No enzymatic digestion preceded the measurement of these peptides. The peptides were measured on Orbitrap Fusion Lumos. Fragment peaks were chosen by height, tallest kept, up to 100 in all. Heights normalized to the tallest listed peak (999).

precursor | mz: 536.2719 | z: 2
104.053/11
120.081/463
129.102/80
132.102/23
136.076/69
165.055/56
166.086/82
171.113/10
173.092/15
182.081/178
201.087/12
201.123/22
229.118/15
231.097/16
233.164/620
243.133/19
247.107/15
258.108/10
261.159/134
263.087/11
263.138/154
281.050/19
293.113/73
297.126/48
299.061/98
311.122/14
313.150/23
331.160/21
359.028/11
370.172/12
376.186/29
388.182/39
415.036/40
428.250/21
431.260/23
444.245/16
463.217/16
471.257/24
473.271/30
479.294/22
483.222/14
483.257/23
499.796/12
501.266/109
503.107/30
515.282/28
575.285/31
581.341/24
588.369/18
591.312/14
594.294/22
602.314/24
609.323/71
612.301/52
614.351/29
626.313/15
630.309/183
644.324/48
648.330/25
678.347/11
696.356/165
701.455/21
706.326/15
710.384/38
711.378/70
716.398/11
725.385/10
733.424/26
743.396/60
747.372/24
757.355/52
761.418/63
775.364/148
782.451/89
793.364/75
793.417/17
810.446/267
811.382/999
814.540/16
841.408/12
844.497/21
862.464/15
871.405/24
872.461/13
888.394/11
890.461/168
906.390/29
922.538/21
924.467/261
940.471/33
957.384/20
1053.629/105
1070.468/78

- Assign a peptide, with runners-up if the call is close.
  - FLDSKGLEY | 99%

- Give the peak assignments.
  120.08 → immonium F
136.08 → immonium Y
171.11 → internal GL
182.08 → y1+
201.12 → internal LD-CO
229.12 → internal LD
233.16 → a2+
243.13 → internal LE
261.16 → b2+
293.11 → y2-H2O+
311.12 → y2+
313.15 → internal DSK-H2O
331.16 → internal DSK
376.19 → b3+
388.18 → internal DSKG
428.25 → internal KGLE
444.25 → internal LDSK
463.22 → b4+
591.31 → b5+
609.32 → y5+
648.33 → b6+
678.35 → y6-H2O+
696.36 → y6+
733.42 → a7+
761.42 → b7+
793.36 → y7-H2O+
811.38 → y7+
862.46 → a8+
890.46 → b8+
924.47 → y8+

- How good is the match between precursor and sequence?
  m/z calculated: 536.2715. Resulting error: +0.8 ppm.

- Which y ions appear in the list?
  y1, y2, y5, y6, y7 and y8.